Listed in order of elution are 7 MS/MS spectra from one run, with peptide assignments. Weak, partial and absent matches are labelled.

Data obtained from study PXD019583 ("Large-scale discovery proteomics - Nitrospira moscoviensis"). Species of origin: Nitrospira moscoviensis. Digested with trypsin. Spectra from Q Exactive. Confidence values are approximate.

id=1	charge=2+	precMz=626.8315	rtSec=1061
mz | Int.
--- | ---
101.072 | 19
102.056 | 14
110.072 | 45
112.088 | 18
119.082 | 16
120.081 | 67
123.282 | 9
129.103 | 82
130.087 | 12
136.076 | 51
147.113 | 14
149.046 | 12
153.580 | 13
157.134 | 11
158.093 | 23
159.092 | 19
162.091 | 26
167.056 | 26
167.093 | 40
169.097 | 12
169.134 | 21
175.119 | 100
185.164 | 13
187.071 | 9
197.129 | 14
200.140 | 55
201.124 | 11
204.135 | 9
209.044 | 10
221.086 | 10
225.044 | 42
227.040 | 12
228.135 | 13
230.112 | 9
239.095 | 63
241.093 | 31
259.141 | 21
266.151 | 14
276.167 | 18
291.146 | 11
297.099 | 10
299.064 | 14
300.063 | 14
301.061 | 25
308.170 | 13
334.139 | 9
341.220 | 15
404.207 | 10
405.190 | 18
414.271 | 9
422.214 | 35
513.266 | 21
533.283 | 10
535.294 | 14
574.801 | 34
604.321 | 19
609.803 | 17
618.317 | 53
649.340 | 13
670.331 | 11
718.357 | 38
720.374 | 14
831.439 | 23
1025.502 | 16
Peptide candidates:
* NLH(+57.02)INAWATR 90%
Modifications: carbamidomethylation on H3; Elemental formula: C55H85N19O15; Error: +1.0 ppm; Share of listed intensity explained: 39%; From protein: Alginate export domain-containing protein (NITMOv2_4425, A0A0K2GIM6)
Labelled peaks: imm(H) 110.072, imm(R-NH3) 112.088, y1-NH3 158.093, imm(W) 159.092, y1 175.119, a2 200.140, b2 228.135, y2-NH3 259.141, y2 276.167, b3-H2O 404.207, b3-NH3 405.190, b3 422.214, y8++ 513.266, y4 533.283, b4 535.294, y5 604.321, precursor-NH3++ 618.317, b5 649.340, y6 718.357, b6 720.374, y7 831.439

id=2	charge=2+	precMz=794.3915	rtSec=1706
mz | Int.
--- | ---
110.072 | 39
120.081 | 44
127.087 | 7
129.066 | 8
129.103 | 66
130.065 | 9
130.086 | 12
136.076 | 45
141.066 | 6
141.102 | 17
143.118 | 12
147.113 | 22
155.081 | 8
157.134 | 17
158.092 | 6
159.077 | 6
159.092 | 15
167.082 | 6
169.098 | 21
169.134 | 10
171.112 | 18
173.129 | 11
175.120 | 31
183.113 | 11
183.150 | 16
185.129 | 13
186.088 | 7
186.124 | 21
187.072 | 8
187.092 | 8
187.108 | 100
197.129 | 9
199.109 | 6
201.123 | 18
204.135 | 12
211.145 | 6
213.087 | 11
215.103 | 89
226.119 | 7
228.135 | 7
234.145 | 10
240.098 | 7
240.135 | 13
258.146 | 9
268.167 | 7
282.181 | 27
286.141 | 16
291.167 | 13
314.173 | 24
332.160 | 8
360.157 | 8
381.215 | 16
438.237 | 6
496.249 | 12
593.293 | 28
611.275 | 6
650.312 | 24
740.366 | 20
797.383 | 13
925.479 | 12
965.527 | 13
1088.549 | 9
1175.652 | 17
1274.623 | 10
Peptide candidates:
* DVVADYK(+57.02)FPDFSK 70%
* other 30%
Labelled peaks: imm(F) 120.081, y1-H2O 129.103, y1-NH3 130.086, imm(Y) 136.076, int(VA-CO) 143.118, y1 147.113, int(AD-CO) 159.077, int(VA) 171.112, int(AD) 187.072, a2 187.108, int(PD) 213.087, b2 215.103, y2 234.145, int(VAD) 286.141, b3 314.173, int(FPD) 360.157, y3 381.215, y4 496.249, y5 593.293, y6 740.366, y7 925.479, y8 1088.549, y10 1274.623

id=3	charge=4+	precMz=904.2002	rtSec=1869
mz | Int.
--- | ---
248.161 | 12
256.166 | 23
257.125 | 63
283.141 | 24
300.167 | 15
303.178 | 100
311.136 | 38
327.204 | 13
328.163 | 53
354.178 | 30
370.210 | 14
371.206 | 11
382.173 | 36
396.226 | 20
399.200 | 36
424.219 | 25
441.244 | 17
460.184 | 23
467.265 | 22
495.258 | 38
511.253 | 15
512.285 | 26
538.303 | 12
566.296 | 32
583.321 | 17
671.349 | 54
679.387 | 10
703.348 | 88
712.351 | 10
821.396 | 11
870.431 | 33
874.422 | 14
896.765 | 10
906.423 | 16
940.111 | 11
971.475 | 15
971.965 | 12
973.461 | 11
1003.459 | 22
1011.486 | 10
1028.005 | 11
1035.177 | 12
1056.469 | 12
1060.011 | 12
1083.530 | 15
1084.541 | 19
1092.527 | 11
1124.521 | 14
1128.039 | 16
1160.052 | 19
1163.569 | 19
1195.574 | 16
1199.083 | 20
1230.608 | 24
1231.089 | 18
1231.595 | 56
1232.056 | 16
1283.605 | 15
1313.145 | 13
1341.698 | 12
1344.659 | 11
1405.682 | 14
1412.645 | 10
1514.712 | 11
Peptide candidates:
* AANAALALTEGGLAAAEIH(+57.02)GYADTRPVM(+15.99)ANTTDAGR 35%
* other 65%
Labelled peaks: int(AAL) 256.166, b3 257.125, a4 300.167, y3 303.178, b4-NH3 311.136, int(AALA) 327.204, b4 328.163, int(NAAL) 370.210, a5 371.206, b5-NH3 382.173, b5 399.200, b6-NH3 495.258, b6 512.285, b7-NH3 566.296, b7 583.321, y13-CH4SO++ 671.349, b8-NH3 679.387, y13++ 703.348, y17-CH4SO++ 874.422, y26+++ 896.765, y17++ 906.423, y28+++ 973.461, y18++ 1003.459, y19-CH4SO++ 1028.005, y19++ 1060.011, y11-CH4SO 1084.541, y20-CH4SO++ 1092.527, y20++ 1124.521, y21++ 1160.052, y22-CH4SO++ 1163.569, y22++ 1195.574, y23-CH4SO++ 1199.083, y23++ 1231.089, y13-CH4SO 1341.698, y26++ 1344.659, y13 1405.682

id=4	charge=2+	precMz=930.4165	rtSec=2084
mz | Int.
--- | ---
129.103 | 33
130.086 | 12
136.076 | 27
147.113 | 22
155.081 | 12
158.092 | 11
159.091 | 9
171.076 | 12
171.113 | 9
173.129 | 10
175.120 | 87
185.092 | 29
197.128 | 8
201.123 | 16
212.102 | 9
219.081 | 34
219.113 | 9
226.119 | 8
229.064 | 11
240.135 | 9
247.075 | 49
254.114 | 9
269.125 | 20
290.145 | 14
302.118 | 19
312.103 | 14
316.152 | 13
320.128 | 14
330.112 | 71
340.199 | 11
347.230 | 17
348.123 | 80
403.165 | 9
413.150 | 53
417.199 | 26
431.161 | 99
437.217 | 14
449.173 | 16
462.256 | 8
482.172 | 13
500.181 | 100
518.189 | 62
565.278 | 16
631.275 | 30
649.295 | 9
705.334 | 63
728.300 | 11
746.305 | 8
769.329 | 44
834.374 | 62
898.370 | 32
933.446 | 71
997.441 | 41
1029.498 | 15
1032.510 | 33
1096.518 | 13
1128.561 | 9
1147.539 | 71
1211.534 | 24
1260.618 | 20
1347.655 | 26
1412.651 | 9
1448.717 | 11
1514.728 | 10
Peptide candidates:
* (+27.99)-SMTTSLDVVEGM(+15.99)QFDR 90%
Modifications: formylation on the N-terminus and oxidation on M12; Elemental formula: C76H122N20O30S2; Error: +5.8 ppm; Share of listed intensity explained: 69%; From protein: Chaperonin GroEL (groEL, A0A0K2G9S5)
Labelled peaks: y1-NH3 158.092, int(SL-CO) 173.129, y1 175.120, int(SL) 201.123, a2 219.081, b2-H2O 229.064, b2 247.075, y2 290.145, int(SLD) 316.152, a3 320.128, b3-H2O 330.112, b3 348.123, int(TSLD) 417.199, b4-H2O 431.161, y3 437.217, b4 449.173, b5-H2O 518.189, y4 565.278, b6-H2O 631.275, b6 649.295, y6-CH4SO 705.334, b7-H2O 746.305, y6 769.329, y7-CH4SO 834.374, y7 898.370, y8-CH4SO 933.446, y8 997.441, y9-CH4SO 1032.510, y9 1096.518, y10-CH4SO 1147.539, y10 1211.534, y11-CH4SO 1260.618, y12-CH4SO 1347.655

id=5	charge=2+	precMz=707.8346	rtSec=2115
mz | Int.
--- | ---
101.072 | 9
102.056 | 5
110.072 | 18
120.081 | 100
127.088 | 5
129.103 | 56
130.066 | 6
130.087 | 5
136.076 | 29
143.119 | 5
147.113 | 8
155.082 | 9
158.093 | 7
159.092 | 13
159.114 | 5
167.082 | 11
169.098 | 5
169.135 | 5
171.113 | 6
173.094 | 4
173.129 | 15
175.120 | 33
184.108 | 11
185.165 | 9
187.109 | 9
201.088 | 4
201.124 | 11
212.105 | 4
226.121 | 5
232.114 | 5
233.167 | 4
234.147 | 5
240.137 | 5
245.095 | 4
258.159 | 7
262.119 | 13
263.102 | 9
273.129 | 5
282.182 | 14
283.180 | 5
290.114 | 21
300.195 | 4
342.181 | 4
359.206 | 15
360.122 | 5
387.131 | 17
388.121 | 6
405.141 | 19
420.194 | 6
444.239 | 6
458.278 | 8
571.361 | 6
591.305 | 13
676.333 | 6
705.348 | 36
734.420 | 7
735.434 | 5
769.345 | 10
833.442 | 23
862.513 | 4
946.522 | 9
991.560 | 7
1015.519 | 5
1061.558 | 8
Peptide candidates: none found

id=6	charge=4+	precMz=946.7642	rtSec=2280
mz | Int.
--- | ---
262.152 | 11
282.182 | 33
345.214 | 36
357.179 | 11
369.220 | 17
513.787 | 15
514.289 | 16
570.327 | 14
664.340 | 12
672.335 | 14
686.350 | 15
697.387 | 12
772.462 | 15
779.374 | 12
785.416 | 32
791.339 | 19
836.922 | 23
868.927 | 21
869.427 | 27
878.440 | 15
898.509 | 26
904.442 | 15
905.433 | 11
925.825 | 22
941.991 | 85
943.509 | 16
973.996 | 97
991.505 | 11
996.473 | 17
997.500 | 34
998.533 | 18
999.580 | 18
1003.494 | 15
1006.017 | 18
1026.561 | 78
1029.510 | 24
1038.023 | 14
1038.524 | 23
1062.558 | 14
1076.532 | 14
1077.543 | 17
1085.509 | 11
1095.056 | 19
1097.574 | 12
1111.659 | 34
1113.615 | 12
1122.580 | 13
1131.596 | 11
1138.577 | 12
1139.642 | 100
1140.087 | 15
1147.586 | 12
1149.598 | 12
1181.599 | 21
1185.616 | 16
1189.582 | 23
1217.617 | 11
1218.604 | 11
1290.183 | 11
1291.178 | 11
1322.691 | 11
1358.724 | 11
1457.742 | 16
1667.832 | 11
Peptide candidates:
* DGTRIEILQLPLASSLQPIPNLSESEGRFVAM(+15.99)QR via the M+2 peak 60%
* DGTRIEILQLPLASSLQ(+0.98)PIPNLSESEGRFVAM(+15.99)QR via the M+1 peak 30%
The extra dalton could be deamidation or an isotope peak.
From protein: Putative Outer membrane lipoprotein Slp (NITMOv2_0556, A0A0K2G8S3)
Labelled peaks (first sequence): int(PLA) 282.182, b9++ 513.787, b9++ isotope 514.289, b10++ 570.327, b6 672.335, b7 785.416, y15-CH4SO++ 836.922, y15++ 868.927, y15++ isotope 869.427, b8 898.509, precursor-NH3++++ 941.991, y17++ 973.996, b9 1026.561, y18-NH3++ 1029.510, y18++ 1038.023, y18++ isotope 1038.524, a10 1111.659, b10 1139.642, y21-CH4SO++ 1149.598, y21++ 1181.599

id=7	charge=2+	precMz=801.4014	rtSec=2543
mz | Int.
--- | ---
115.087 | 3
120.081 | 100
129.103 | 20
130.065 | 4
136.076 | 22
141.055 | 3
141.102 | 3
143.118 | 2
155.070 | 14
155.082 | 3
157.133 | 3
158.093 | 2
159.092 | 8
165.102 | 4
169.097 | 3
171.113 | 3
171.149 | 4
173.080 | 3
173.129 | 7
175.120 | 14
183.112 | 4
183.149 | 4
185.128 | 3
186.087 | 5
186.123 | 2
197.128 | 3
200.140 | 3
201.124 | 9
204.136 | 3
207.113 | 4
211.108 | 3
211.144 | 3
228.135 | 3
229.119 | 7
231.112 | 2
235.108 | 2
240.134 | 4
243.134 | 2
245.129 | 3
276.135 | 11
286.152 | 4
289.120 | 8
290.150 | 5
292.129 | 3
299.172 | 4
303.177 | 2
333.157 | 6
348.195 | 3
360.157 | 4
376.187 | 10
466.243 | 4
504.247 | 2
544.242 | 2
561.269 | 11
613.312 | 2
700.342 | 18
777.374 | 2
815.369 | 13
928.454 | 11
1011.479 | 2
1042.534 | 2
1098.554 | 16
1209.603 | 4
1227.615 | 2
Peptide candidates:
* (+27.99)-SIFQGLIDSFYQR 85%
* other 15%
Modifications: formylation on the N-terminus; Elemental formula: C74H108N18O22; Error: -0.2 ppm; Share of listed intensity explained: 67%; From protein: Putative Signal peptide peptidase SppA (NITMOv2_3323, A0A0K2GFI8)
Labelled peaks: imm(F) 120.081, imm(Y) 136.076, int(GL-CO) 143.118, y1-NH3 158.093, int(GL) 171.113, y1 175.120, int(QG) 186.087, a2 201.124, int(SF-CO) 207.113, b2-H2O 211.108, b2 229.119, int(SF) 235.108, int(FQ) 276.135, y2-NH3 286.152, int(YQ) 292.129, int(QGL) 299.172, y2 303.177, int(FQG) 333.157, a3 348.195, b3 376.187, y3 466.243, b4 504.247, b5-NH3 544.242, b5 561.269, y4 613.312, y5 700.342, y6 815.369, y7 928.454, y9 1098.554, y10-NH3 1209.603